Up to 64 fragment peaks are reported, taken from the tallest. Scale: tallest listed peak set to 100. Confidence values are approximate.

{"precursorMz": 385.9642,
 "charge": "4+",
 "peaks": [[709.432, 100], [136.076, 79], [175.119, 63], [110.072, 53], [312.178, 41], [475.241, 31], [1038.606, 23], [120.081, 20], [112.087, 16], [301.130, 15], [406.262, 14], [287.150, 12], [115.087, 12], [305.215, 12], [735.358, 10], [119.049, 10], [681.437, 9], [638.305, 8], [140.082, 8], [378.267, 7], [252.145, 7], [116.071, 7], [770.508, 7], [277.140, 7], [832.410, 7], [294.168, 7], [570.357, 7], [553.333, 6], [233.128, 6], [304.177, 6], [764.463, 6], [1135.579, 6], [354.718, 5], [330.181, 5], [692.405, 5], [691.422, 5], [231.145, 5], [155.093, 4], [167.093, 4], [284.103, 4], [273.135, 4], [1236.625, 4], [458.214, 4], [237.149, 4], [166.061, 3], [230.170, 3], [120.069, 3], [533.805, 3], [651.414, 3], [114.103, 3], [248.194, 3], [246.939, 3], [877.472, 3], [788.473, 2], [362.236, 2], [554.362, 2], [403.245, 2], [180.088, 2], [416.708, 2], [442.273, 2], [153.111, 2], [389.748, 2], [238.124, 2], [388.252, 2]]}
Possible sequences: {"[TMTpro]-TFRPPYYHR": "99%"}
Error: +0.4 ppm
Explained intensity: 74%
Source protein: Homogentisate 1,2-dioxygenase (HGD, Q93099)
Protein positions: 328-336
Taxon: Homo sapiens
Precursor neutral mass: 1539.828 Da
Order not fixed by the main ion series: none
Ions assigned:
175.119	y1
312.178	y2
475.241	y3
238.124	y3++
638.305	y4
735.358	y5
832.410	y6
416.708	y6++
1135.579	y8
406.262	b1
553.333	b2
709.432	b3
533.805	b6++
294.168	y2-H2O
458.214	y3-NH3
691.422	b3-H2O
692.405	b3-NH3
788.473	b4-H2O
378.267	a1
681.437	a3
273.135	internal-YH-CO
301.130	internal-YH
304.177	internal-FR
110.072	immonium H
112.087	immonium R-NH3
120.081	immonium F
136.076	immonium Y
305.215	whole tag

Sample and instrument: Biological source: Homo sapiens. Sample details: strain: HepaRG. The protein sample was treated with trypsin for digestion.